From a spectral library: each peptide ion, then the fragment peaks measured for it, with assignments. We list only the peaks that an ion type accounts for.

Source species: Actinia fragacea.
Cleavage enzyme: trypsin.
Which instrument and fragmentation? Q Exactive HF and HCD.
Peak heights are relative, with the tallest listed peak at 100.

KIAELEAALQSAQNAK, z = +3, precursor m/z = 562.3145
101.0716;50 = immonium Q
102.0556;44 = immonium E
129.1027;68 = y1-H2O
130.0868;16 = y1-NH3
147.1131;34 = y1
157.1340;16 = IA-CO internal
173.0924;14 = AE-CO internal
185.1289;12 = IA internal
201.0877;14 = AE internal
201.1238;43 = y2-NH3
215.1396;78 = EL-CO internal
216.0987;9 = QS internal
218.1505;13 = y2
225.1239;24 = EL-H2O internal
242.1506;15 = LQ internal
243.1345;25 = EL internal
287.1360;10 = QSA internal
314.1716;13 = IAE internal
315.1670;12 = y3-NH3
332.1935;28 = y3
364.6886;20 = y7-H2O++
443.2232;13 = y4-NH3
460.2518;17 = y4
531.2885;34 = y5
555.3506;16 = b5
618.3211;100 = y6
684.3927;38 = b6
727.4373;9 = a7
728.3677;14 = y7-H2O
729.3530;52 = y7-NH3
746.3797;51 = y7
755.4306;60 = b7
798.4701;13 = a8
826.4675;87 = b8
859.4632;14 = y8
939.5520;16 = b9
Confidence in the match: 99%